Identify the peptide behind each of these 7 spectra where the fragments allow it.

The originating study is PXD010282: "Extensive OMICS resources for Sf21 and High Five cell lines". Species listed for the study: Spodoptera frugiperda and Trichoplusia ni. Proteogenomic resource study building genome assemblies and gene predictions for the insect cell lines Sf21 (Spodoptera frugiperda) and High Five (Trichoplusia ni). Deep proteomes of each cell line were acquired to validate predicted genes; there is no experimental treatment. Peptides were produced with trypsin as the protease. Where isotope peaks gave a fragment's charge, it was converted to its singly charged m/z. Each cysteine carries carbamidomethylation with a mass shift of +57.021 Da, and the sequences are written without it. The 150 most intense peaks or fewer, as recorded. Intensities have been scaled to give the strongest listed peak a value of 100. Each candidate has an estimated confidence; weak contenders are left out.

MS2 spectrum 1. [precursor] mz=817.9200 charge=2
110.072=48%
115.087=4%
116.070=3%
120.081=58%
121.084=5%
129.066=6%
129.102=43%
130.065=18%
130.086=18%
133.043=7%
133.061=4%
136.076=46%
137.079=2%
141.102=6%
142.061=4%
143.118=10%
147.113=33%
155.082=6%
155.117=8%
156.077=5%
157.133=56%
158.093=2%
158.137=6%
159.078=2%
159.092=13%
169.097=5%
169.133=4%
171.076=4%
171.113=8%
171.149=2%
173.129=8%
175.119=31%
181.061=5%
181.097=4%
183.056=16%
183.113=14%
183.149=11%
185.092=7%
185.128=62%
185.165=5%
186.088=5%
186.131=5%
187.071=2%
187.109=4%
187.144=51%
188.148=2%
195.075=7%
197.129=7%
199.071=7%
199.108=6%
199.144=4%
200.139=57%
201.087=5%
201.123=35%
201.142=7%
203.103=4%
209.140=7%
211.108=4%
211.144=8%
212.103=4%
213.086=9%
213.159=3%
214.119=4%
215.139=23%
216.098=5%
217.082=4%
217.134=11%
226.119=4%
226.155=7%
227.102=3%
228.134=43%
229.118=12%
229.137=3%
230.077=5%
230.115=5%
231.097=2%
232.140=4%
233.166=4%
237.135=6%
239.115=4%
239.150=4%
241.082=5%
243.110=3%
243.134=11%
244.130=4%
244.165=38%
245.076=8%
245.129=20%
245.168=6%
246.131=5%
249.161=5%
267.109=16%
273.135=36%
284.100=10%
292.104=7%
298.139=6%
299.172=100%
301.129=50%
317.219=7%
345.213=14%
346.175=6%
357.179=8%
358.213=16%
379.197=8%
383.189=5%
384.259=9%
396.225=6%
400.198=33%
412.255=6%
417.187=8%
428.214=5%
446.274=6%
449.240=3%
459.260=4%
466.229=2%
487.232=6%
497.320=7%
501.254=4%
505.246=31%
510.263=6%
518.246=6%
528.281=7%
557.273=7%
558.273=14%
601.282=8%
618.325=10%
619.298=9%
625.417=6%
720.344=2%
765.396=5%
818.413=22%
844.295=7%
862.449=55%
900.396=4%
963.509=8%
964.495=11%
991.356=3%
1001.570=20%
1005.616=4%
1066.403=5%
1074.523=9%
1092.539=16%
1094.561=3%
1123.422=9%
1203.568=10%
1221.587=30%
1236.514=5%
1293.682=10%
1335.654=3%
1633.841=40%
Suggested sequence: ALNIEETPFICTPK via the M+2 peak - almost certain
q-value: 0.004 | Protein: LOW QUALITY PROTEIN: protein ELYS (LOC118272375, A0A9R0F7Q0)
Ions assigned: 147.113 y1, 244.165 y2, 345.213 y3, 505.246 y4, 618.325 y5, 765.396 y6, 862.449 y7, 1092.539 y9, 1221.587 y10, 185.128 b2, 299.172 b3, 412.255 b4, 129.102 y1-H2O, 130.086 y1-NH3, 226.155 y2-H2O, 487.232 y4-H2O, 1074.523 y9-H2O, 1203.568 y10-H2O, 157.133 a2, 384.259 a4, 346.175 internal-TPF, 357.179 internal-NIE, 358.213 internal-PFI, 459.260 internal-TPFI, 518.246 internal-PFIC, 120.081 F immonium, 133.043 C(cam) immonium, 121.084 F immonium+i, 158.137 a2+i, 186.131 b2+i, 245.168 y2+i

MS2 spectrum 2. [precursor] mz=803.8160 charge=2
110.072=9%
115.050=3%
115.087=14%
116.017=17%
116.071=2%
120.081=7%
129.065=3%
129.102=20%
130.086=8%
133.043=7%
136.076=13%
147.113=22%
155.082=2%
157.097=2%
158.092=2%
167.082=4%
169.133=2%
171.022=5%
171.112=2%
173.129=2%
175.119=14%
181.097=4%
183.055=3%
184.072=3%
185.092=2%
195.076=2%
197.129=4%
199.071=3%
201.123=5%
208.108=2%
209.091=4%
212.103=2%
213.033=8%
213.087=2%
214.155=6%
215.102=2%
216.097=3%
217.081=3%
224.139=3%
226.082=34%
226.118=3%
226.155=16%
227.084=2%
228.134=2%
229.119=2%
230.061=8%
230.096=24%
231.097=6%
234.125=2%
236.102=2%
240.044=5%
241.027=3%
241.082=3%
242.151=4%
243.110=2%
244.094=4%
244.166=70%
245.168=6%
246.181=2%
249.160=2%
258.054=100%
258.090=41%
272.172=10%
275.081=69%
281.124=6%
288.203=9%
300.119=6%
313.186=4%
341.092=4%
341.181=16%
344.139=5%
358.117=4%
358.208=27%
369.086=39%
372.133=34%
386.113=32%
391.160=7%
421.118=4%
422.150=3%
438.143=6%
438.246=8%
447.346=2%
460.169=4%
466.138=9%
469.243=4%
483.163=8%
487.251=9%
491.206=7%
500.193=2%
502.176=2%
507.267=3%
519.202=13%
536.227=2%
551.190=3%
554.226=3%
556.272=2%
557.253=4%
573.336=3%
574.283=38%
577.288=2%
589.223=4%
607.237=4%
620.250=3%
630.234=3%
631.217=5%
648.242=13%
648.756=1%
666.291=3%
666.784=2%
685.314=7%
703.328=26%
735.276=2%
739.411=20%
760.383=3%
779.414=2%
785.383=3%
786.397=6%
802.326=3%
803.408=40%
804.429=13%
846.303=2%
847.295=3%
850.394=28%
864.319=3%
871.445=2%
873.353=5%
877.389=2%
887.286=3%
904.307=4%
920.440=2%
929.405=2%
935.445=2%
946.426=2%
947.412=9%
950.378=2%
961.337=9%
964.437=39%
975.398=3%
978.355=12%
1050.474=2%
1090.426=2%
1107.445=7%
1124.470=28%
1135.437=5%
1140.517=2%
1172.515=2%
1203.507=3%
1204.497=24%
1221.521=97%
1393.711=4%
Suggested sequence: CN[Ammonia-loss]QPCNFESENPK - more likely than not or CNQ[Ammonia-loss]PCNFESENPK - less likely
The peaks do not settle the modification site.
Ions assigned, taking the likeliest candidate: 147.113 y1, 244.166 y2, 358.208 y3, 487.251 y4, 574.283 y5, 703.328 y6, 850.394 y7, 964.437 y8, 1124.470 y9, 1221.521 y10, 258.054 b2, 386.113 b3, 483.163 b4, 904.307 b7, 129.102 y1-H2O, 130.086 y1-NH3, 226.155 y2-H2O, 341.181 y3-NH3, 469.243 y4-H2O, 556.272 y5-H2O, 557.253 y5-NH3, 685.314 y6-H2O, 946.426 y8-H2O, 947.412 y8-NH3, 1107.445 y9-NH3, 554.226 y9-NH3^2, 1203.507 y10-H2O, 1204.497 y10-NH3, 666.291 y11-H2O^2, 240.044 b2-H2O, 241.027 b2-NH3, 369.086 b3-NH3, 466.138 b4-NH3, 887.286 b7-NH3, 133.043 a1, 230.061 a2, 358.117 a3, 199.071 internal-ES-H2O, 212.103 internal-NP, 216.097 internal-EN-CO, 217.081 internal-ES, 226.082 internal-N[Ammonia-loss]Q, 226.118 internal-QP, 230.096 internal-PC-CO, 244.094 internal-EN, 258.090 internal-PC, 275.081 internal-CN, 372.133 internal-PCN, 391.160 internal-NFE, 422.150 internal-CNF, 460.169 internal-ESEN, 500.193 internal-QPCN, 519.202 internal-PCNF, 551.190 internal-CNFE, 648.242 internal-PCNFE, 735.276 internal-PCNFES, 120.081 F immonium, 227.084 internal-N[Ammonia-loss]Q+i, 231.097 internal-PC-CO+i, 245.168 y2+i

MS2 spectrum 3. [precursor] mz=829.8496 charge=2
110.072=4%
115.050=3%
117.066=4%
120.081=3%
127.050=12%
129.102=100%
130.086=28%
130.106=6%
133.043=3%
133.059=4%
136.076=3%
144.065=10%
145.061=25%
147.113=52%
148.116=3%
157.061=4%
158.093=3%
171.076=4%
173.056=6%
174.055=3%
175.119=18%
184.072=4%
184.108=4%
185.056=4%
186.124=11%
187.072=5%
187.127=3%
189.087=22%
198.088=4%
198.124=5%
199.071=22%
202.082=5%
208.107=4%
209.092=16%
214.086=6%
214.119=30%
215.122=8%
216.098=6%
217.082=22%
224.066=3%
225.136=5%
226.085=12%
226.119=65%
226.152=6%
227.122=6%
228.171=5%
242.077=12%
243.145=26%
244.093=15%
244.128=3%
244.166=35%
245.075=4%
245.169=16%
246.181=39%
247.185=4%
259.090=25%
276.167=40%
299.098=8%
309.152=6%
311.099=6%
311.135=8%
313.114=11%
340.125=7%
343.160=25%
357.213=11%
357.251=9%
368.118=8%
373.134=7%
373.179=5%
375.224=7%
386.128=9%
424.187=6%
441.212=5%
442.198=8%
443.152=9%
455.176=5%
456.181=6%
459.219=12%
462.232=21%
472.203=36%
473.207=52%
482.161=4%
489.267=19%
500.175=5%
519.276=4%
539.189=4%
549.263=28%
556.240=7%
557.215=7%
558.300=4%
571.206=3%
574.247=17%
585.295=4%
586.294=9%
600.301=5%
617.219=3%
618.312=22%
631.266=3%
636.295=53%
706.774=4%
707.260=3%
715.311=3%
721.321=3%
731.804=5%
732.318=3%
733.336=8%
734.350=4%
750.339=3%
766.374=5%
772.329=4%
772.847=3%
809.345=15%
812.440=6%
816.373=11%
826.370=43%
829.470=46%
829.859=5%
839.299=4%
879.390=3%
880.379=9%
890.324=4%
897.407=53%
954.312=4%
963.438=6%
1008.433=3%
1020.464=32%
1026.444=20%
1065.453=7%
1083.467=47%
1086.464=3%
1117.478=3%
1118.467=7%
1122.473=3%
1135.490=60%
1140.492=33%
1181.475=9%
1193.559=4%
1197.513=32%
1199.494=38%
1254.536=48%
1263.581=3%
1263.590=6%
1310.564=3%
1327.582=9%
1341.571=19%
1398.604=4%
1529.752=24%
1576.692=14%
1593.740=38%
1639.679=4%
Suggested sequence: DTNKDGFM[Oxidation]DENEVK via the M+1 peak - highly likely
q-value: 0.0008
Ions assigned: 147.113 y1, 246.181 y2, 375.224 y3, 489.267 y4, 618.312 y5, 733.336 y6, 880.379 y7, 1199.494 y10, 1327.582 y11, 721.321 y12^2, 217.082 b2, 459.219 b4, 574.247 b5, 631.266 b6, 706.774 b12^2, 129.102 y1-H2O, 130.086 y1-NH3, 228.171 y2-H2O, 357.213 y3-H2O, 600.301 y5-H2O, 816.373 y7-CH4SO, 963.438 y8-CH4SO, 1020.464 y9-CH4SO, 1135.490 y10-CH4SO, 1181.475 y10-H2O, 1263.590 y11-CH4SO, 1310.564 y11-NH3, 199.071 b2-H2O, 313.114 b3-H2O, 441.212 b4-H2O, 442.198 b4-NH3, 556.240 b5-H2O, 557.215 b5-NH3, 189.087 a2, 343.160 internal-NEV, 373.134 internal-ENE, 472.203 internal-ENEV, 120.081 F immonium, 130.106 y1-H2O+i, 148.116 y1+i, 247.185 y2+i

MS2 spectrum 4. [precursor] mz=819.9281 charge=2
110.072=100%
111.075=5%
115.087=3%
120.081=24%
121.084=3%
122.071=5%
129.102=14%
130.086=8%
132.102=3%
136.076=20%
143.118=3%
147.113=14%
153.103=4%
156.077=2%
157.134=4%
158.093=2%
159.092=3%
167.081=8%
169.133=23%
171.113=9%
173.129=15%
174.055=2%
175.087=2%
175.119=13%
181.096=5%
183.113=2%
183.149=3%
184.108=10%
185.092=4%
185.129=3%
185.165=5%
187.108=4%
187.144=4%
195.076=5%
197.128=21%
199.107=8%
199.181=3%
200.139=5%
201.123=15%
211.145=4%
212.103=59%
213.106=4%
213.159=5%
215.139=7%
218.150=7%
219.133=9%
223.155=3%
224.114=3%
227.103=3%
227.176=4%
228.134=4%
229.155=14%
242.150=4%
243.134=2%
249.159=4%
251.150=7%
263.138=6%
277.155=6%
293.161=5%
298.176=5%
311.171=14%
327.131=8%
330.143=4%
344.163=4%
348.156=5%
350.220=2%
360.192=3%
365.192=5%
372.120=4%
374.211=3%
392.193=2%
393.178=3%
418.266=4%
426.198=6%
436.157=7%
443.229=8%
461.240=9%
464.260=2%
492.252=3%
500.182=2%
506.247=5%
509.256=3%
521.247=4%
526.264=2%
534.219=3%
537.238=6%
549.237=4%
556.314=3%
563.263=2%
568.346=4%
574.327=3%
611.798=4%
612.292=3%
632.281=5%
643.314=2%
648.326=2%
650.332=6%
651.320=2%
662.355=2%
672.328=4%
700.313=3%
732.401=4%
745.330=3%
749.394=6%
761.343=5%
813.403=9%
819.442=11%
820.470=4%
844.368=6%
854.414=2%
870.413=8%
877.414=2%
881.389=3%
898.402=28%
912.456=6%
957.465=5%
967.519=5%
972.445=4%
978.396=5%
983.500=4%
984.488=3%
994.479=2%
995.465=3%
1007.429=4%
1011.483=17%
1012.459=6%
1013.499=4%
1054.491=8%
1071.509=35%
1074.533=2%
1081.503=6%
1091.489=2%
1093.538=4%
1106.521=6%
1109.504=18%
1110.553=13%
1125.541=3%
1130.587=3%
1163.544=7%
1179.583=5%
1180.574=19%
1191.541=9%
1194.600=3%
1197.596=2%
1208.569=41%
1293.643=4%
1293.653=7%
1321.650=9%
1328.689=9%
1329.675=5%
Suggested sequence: VPNPTYGDLNHLVSL - almost certain
Precursor mass error: +0.2 ppm | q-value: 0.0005
Ions assigned: 132.102 y1, 219.133 y2, 568.346 y5, 967.519 y9, 1130.587 y10, 1328.689 y12, 197.128 b2, 311.171 b3, 672.328 b6, 957.465 b9, 1071.509 b10, 1208.569 b11, 1321.650 b12, 201.123 y2-H2O, 293.161 b3-H2O, 1054.491 b10-NH3, 1191.541 b11-NH3, 169.133 a2, 1180.574 a11, 1293.653 a12, 350.220 internal-HLV, 365.192 internal-LNH, 464.260 internal-NHLV, 534.219 internal-PTYGD, 110.072 H immonium, 136.076 Y immonium, 111.075 H immonium+i

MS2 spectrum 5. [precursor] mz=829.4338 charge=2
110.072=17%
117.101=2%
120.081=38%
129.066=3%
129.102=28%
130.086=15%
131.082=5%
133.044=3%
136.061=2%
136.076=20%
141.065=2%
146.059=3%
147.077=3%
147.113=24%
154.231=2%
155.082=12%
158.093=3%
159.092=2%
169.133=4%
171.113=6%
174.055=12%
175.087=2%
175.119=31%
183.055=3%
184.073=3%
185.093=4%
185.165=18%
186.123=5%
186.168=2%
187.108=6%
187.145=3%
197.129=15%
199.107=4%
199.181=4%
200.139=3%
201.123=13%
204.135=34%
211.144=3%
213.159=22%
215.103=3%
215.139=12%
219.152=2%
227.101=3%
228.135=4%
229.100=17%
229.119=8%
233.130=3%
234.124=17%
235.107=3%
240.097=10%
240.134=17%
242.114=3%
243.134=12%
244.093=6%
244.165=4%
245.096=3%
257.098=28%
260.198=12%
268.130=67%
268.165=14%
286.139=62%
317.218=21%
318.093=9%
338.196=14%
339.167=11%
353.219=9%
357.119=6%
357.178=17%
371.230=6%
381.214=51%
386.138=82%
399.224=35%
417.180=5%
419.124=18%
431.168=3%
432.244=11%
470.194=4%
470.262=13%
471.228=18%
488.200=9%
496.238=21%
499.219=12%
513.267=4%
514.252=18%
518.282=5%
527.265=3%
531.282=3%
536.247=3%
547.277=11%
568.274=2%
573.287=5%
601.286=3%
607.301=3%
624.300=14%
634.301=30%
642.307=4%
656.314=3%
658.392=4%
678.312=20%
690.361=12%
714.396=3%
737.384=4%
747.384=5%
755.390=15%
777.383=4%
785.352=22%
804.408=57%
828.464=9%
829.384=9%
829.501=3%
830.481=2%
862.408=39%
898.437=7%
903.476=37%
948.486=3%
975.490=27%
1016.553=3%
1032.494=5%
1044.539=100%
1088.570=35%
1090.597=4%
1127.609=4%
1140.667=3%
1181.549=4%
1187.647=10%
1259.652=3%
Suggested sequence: [Formyl]-VGTLDQLVGLSDDLGK - highly likely
Precursor mass error: -2.4 ppm | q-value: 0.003
Ions assigned: 147.113 y1, 204.135 y2, 317.218 y3, 432.244 y4, 547.277 y5, 634.301 y6, 747.384 y7, 804.408 y8, 903.476 y9, 1016.553 y10, 1259.652 y12, 737.384 y14^2, 185.093 b2, 286.139 b3, 399.224 b4, 514.252 b5, 642.307 b6, 755.390 b7, 129.102 y1-H2O, 130.086 y1-NH3, 186.123 y2-H2O, 187.108 y2-NH3, 1127.609 y11-NH3, 268.130 b3-H2O, 381.214 b4-H2O, 496.238 b5-H2O, 624.300 b6-H2O, 371.230 a4, 318.093 internal-SDD, 357.178 internal-LDQ, 470.262 internal-LDQL

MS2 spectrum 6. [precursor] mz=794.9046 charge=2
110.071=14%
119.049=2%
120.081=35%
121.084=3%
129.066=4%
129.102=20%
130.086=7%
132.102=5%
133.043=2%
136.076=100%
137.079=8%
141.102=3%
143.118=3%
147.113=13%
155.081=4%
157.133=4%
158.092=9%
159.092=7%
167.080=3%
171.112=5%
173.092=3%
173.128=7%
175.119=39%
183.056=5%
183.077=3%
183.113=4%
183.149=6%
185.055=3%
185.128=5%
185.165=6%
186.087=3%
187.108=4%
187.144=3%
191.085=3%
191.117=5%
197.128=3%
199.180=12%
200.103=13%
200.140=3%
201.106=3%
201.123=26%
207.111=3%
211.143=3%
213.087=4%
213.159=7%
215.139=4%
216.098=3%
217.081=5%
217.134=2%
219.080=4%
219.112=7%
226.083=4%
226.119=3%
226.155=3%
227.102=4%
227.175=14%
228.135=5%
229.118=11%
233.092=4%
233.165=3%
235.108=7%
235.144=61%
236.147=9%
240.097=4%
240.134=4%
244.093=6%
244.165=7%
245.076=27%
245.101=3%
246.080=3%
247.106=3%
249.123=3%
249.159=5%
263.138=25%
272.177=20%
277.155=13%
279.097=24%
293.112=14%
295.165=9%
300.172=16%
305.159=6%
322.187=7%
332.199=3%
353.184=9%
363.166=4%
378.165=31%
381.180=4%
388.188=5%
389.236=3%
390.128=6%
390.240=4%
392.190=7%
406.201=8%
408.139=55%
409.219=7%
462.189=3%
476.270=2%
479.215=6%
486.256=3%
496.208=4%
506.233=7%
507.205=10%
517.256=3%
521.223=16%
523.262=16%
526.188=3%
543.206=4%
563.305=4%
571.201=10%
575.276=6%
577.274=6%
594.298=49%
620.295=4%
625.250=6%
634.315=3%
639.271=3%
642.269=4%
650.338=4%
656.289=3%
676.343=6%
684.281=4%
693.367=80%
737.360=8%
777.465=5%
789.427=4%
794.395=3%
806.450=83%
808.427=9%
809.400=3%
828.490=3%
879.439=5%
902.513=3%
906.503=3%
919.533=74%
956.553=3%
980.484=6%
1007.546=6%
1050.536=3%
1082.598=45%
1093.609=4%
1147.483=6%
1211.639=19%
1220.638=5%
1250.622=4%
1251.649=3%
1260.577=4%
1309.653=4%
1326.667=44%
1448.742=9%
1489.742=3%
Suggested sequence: VYDEYLIVANSFR - almost certain
Precursor mass error: +0.8 ppm | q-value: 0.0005
Ions assigned: 175.119 y1, 322.187 y2, 409.219 y3, 523.262 y4, 594.298 y5, 693.367 y6, 806.450 y7, 919.533 y8, 1082.598 y9, 1211.639 y10, 1326.667 y11, 1489.742 y12, 263.138 b2, 378.165 b3, 507.205 b4, 158.092 y1-NH3, 305.159 y2-NH3, 392.190 y3-NH3, 506.233 y4-NH3, 577.274 y5-NH3, 676.343 y6-NH3, 789.427 y7-NH3, 902.513 y8-NH3, 235.144 a2, 479.215 a4, 143.118 internal-VA-CO, 171.112 internal-VA, 185.165 internal-IV-CO, 186.087 internal-AN, 199.180 internal-LI-CO, 207.111 internal-SF-CO, 213.159 internal-IV, 217.081 internal-DE-CO, 227.175 internal-LI, 235.108 internal-SF, 245.076 internal-DE, 249.159 internal-YL-CO, 277.155 internal-YL, 279.097 internal-YD, 293.112 internal-EY, 390.128 internal-YDE-H2O, 390.240 internal-YLI, 408.139 internal-YDE, 521.223 internal-DEYL, 571.201 internal-YDEY, 120.081 F immonium, 136.076 Y immonium, 121.084 F immonium+i, 137.079 Y immonium+i, 236.147 a2+i, 246.080 internal-DE+i

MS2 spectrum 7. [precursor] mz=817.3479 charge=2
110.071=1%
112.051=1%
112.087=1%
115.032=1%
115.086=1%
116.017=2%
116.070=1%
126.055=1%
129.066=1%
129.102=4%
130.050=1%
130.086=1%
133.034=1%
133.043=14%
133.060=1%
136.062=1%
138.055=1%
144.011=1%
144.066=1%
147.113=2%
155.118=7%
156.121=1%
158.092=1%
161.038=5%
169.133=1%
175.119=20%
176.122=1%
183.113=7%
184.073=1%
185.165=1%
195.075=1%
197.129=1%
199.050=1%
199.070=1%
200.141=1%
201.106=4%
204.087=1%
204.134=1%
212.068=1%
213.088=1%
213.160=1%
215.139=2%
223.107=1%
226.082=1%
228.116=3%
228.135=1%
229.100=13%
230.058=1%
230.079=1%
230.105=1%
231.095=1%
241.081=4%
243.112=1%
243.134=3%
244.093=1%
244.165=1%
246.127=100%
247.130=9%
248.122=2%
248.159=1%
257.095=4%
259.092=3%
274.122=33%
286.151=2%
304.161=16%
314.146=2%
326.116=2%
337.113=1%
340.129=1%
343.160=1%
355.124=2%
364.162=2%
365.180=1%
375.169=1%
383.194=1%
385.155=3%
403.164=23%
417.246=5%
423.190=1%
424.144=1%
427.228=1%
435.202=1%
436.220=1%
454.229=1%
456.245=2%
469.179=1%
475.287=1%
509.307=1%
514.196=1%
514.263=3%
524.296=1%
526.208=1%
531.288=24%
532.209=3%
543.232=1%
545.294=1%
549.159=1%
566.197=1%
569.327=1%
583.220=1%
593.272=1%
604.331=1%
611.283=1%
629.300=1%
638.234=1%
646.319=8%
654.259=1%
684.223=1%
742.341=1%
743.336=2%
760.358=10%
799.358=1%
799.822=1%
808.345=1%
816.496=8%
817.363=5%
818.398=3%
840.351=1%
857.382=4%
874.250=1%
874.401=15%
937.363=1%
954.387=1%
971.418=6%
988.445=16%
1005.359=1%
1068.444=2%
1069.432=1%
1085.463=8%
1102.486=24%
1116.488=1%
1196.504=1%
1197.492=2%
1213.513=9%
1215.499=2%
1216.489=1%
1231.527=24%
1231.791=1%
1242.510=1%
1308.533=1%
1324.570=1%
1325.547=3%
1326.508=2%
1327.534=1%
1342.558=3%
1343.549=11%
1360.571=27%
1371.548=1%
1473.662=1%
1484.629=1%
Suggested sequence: CLEENNNNDNIER - almost certain
Precursor mass error: +0.9 ppm | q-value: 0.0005
Ions assigned: 175.119 y1, 304.161 y2, 417.246 y3, 531.288 y4, 646.319 y5, 760.358 y6, 874.401 y7, 988.445 y8, 1102.486 y9, 1231.527 y10, 1360.571 y11, 1473.662 y12, 274.122 b2, 403.164 b3, 532.209 b4, 158.092 y1-NH3, 286.151 y2-H2O, 514.263 y4-NH3, 742.341 y6-H2O, 743.336 y6-NH3, 857.382 y7-NH3, 971.418 y8-NH3, 1085.463 y9-NH3, 543.232 y9-NH3^2, 1213.513 y10-H2O, 1342.558 y11-H2O, 1343.549 y11-NH3, 385.155 b3-H2O, 514.196 b4-H2O, 133.043 a1, 246.127 a2, 375.169 a3, 808.345 precursor-H2O^2, 200.141 internal-NI-CO, 215.139 internal-LE-CO, 226.082 internal-EN-H2O, 228.135 internal-NI, 230.079 internal-ND, 231.095 internal-EE-CO, 241.081 internal-EE-H2O, 243.134 internal-LE, 244.093 internal-EN, 259.092 internal-EE, 343.160 internal-DNI, 112.087 R-NH3 immonium, 176.122 y1+i, 247.130 a2+i